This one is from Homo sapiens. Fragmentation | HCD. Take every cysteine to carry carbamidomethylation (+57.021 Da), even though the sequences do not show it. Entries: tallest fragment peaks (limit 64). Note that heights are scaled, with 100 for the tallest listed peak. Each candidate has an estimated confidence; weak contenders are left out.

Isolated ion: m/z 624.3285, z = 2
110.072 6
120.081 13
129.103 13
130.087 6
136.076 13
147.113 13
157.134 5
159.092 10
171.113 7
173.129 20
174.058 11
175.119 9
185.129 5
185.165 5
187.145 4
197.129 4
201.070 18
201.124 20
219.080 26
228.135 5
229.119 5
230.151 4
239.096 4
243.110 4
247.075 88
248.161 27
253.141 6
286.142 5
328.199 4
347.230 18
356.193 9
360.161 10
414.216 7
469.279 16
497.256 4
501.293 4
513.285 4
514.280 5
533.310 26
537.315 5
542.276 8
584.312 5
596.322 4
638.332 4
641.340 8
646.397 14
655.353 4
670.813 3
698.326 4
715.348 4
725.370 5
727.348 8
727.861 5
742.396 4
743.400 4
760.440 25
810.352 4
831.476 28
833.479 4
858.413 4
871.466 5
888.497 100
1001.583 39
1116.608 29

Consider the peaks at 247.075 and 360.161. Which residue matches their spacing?
The two peaks differ by 113.086; this matches leucine or isoleucine (L/I), residue mass 113.084.

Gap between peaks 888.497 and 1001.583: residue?
With a residue mass of 113.084, leucine or isoleucine (L/I) matches the gap of 113.086.

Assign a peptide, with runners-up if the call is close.
MDLGANLWVTK - firm

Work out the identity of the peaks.
  129.10 y1-H2O
  130.09 y1-NH3
  147.11 y1
  159.09 W immonium
  171.11 int. LG
  173.13 int. VT-CO
  201.12 int. VT
  219.08 a2
  228.14 int. NL
  229.12 int. DL
  230.15 y2-H2O
  243.11 int. GAN
  247.08 b2
  248.16 y2
  286.14 int. DLG
  347.23 y3
  356.19 int. LGAN
  360.16 b3
  414.22 int. NLW
  501.29 y9^2
  513.29 int. NLWV
  533.31 y4
  646.40 y5
  698.33 b7-NH3
  715.35 b7
  760.44 y6
  831.48 y7
  871.47 y8-NH3
  888.50 y8
  1001.58 y9
  1116.61 y10